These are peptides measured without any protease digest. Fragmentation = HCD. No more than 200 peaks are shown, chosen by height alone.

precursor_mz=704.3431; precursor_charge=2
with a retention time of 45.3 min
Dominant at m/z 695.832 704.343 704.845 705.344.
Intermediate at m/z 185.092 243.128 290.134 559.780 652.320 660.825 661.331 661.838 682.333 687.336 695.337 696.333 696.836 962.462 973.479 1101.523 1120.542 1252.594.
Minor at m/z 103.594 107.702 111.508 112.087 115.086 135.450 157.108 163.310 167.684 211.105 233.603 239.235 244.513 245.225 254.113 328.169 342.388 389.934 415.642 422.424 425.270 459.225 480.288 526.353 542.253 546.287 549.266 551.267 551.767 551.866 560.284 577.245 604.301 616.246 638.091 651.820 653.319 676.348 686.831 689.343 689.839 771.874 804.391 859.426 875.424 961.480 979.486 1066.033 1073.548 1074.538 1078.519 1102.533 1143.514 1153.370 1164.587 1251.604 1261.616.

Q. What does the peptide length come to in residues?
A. The peptide has 14 residues.

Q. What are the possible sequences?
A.
1) RMFGGPGTASRPSS 0.99

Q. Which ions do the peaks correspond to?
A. 112.087 = imm. R-17 | 185.092 = PS internal | 290.134 = y3 | 549.266 = b5 | 551.267 = b11-17^2+ | 551.767 = b11-17^2+ iso1 | 559.780 = b11^2+ | 560.284 = b11^2+ iso1 | 604.301 = y6 | 651.820 = b13^2+ | 687.336 = y7-18 | 695.337 = precursor-18^2+ | 695.832 = precursor-17^2+ | 696.333 = precursor-17^2+ iso1 | 696.836 = precursor-17^2+ iso2 | 704.343 = precursor^2+ | 704.845 = precursor^2+ iso1 | 705.344 = precursor^2+ iso2 | 804.391 = b8 | 859.426 = y9 | 875.424 = b9 | 962.462 = b10 | 973.479 = y11 | 1101.523 = b11-17 | 1102.533 = b11-17 iso1 | 1120.542 = y12 | 1251.604 = y13

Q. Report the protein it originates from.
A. Vimentin (VIM, P08670), residues 13 to 26.

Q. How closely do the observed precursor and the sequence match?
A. Compared with the calculated m/z (704.3435), the error amounts to -0.6 ppm.

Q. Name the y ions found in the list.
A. y3, y6, y9, y11, y12 and y13.